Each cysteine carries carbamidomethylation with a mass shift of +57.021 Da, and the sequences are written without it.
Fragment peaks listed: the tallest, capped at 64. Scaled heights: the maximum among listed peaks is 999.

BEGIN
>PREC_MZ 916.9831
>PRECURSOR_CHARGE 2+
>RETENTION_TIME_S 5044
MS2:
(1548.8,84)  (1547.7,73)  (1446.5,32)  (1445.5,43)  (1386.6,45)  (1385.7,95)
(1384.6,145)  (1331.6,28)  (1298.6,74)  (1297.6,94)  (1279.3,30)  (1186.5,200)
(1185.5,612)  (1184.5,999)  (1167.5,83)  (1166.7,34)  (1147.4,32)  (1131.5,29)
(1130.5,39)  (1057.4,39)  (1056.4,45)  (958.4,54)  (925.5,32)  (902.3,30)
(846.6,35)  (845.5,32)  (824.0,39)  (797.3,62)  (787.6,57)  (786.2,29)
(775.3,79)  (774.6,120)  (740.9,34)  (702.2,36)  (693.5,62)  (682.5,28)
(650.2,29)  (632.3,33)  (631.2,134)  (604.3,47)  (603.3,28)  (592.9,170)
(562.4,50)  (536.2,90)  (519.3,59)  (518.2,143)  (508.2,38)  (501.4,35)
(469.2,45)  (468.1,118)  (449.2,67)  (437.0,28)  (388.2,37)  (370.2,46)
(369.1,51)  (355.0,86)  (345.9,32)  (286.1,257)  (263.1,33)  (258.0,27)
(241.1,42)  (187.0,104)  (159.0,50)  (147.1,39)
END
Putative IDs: {"DAVYSIPEIWRDQIK": "99%"}
Mods: none
Share of listed intensity explained: 69%
Cleavages seen: 9 of 14
Protein match: N-acetyl-gamma-glutamyl-phosphate reductase (argC, D6GTX7)
Precursor neutral mass: 1831.952 Da
Residues the ladder does not order: D1-A2, P7-E8, W10-D12, Q13-I14
Peak annotations:
mz,ion
147.1,y1+
187.0,b2+
258.0,a3+
286.1,b3+
388.2,y3+
449.2,b4+
508.2,a5+
518.2,b5-H2O+
519.3,b5-H2O+ isotope
536.2,b5+
592.9,y9++
631.2,b6-H2O+
632.3,b6-H2O+ isotope
774.6,y12++
824.0,y13++
845.5,y6+
958.4,y7+
1166.7,y9-H2O+
1167.5,y9-NH3+
1184.5,y9+
1185.5,y9+ isotope
1297.6,y10+
1298.6,y10+ isotope
1384.6,y11+
1385.7,y11+ isotope
1445.5,b12+
1446.5,b12+ isotope
1547.7,y12+
1548.8,y12+ isotope

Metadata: The sample is from Filifactor alocis. Conditions of this sample: material: cells; medium: fastidious anaerobe agar; time: 3 days; extract: tryptic digest (PreOmics iST). The enzyme used for digestion was trypsin. Setup: Orbitrap Fusion, HCD. Low-resolution MS/MS; allow 0.5 m/z on fragment masses.